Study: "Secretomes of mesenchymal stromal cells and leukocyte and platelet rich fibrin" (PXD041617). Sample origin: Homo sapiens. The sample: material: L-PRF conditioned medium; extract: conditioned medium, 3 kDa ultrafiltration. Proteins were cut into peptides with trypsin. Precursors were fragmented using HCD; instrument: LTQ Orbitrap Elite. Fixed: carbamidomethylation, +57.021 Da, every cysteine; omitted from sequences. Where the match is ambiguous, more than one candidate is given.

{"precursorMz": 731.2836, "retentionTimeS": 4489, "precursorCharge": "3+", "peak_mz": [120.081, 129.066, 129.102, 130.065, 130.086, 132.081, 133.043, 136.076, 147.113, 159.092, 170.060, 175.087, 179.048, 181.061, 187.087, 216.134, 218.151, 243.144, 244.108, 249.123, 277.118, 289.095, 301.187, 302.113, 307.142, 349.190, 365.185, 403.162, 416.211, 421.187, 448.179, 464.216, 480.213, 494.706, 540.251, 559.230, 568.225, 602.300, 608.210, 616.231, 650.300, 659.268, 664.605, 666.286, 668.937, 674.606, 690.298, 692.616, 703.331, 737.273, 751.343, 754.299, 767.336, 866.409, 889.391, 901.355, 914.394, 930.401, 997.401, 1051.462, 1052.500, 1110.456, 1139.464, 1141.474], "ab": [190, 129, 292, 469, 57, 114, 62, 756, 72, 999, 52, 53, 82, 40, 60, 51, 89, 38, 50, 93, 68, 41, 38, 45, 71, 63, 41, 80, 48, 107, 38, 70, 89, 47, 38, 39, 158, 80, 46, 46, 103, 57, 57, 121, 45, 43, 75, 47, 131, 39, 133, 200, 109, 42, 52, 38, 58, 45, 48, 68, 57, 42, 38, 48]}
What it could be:
#1 FEGNCAEQDGSGWWM(+15.99)NKC, probability 0.99
Elemental formula: C91H126N26O32S3; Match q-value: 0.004; Protein: Fibrinogen gamma chain (FGG, P02679); Location: 348-365; Protein's organism: Homo sapiens; Neutral mass: 2190.829 Da; Peptide ends: one end was not made by the enzyme; Order not fixed by the main ion series: F1-E2, G3-N4, A6-S11, G12-W13
Fragment annotation:
179.048	y1 +C
307.142	y2 +K
421.187	y3 +N
568.225	y4 +M(+15.99)
754.299	y5 +W
997.401	y7 +GW
277.118	b2 +FE
448.179	b4 +GN
608.210	b5 +C
690.298	y5-CH4SO
737.273	y5-NH3
249.123	a2
120.081	Imm-F
133.043	Imm-C(cam)
159.092	Imm-W